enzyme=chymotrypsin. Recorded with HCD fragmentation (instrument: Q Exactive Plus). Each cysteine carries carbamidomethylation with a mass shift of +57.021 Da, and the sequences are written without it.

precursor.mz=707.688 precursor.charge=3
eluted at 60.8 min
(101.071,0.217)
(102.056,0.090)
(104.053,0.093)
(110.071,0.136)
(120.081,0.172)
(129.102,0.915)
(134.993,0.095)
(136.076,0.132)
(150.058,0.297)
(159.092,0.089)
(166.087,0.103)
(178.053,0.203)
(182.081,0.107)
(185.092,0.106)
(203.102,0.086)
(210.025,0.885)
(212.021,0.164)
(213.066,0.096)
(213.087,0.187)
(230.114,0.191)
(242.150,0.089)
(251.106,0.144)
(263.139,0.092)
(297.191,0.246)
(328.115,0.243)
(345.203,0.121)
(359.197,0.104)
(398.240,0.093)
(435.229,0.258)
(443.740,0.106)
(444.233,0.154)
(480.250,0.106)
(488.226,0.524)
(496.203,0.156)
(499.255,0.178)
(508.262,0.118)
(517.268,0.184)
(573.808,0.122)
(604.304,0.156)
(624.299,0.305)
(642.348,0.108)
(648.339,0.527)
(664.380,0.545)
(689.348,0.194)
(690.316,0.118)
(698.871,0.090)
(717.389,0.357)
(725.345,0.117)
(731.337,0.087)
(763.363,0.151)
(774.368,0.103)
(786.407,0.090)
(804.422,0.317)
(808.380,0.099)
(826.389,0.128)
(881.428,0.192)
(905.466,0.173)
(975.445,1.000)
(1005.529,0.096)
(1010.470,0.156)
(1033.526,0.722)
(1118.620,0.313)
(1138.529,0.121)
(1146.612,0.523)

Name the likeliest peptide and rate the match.
STRATSISTQLPDDPAKTTM, probability 99%

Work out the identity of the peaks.
y1 = 150.058, y2 = 251.106, y4 = 480.250, y6 = 648.339, y7 = 763.363, y9 = 975.445, y9^2 = 488.226, b5 = 517.268, b6 = 604.304, b7 = 717.389, b7^2 = 359.197, b8 = 804.422, b9 = 905.466, b10 = 1033.526, b11 = 1146.612, b11^2 = 573.808, b8-H2O = 786.407, b9-H2O^2 = 444.233, b10-H2O^2 = 508.262, a10 = 1005.529, a11 = 1118.620, int. PD-CO = 185.092, int. TT = 203.102, int. PD = 213.087, int. TQ = 230.114, int. QL = 242.150, int. PAK = 297.191, int. PDD = 328.115, int. PAKT = 398.240, int. PDDPA = 496.203, int. PDDPAK = 624.299, immonium Q = 101.071, immonium M = 104.053

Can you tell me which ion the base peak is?
The peak at m/z 975.445 belongs to y9, i.e. the last 9 residues (PDDPAKTTM), charge 1+.